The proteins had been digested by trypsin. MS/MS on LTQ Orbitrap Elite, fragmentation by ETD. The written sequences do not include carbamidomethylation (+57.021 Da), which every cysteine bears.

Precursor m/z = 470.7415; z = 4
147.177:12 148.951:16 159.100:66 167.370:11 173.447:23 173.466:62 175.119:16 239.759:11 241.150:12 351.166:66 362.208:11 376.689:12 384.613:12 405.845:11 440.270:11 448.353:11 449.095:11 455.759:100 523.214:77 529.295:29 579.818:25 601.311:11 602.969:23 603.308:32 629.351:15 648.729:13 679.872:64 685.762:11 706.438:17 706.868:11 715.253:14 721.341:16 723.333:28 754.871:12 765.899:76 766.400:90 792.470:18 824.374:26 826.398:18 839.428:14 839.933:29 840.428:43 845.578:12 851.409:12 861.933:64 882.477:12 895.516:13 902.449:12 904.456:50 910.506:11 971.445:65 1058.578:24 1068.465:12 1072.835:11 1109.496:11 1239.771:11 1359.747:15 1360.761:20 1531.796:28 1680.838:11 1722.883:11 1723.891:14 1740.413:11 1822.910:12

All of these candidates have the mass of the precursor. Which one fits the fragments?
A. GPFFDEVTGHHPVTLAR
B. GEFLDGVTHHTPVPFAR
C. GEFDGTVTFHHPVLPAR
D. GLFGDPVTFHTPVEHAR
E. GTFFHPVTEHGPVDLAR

C (GEFDGTVTFHHPVLPAR).

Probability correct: 0.99
Peak labels:
z_1	159.100
y_1	175.119
c_3	351.166
z_4	440.270
z_8 2+	455.759
c_5	523.214
z_9 2+	529.295
z_10 2+	579.818
z_16 3+	602.969
z_16 3+ 13C	603.308
z_11 2+	629.351
z_12 2+	679.872
c_13 2+	721.341
c_7	723.333
z_14 2+	765.899
z_14 2+ 13C	766.400
c_8	824.374
z_15 2+	839.428
c_16 2+	861.933
z_8	910.506
c_9	971.445
z_12+H	1359.747
z_12+H 13C	1360.761
z_14+H	1531.796
c_16	1722.883
c_16 13C	1723.891
y_16	1822.910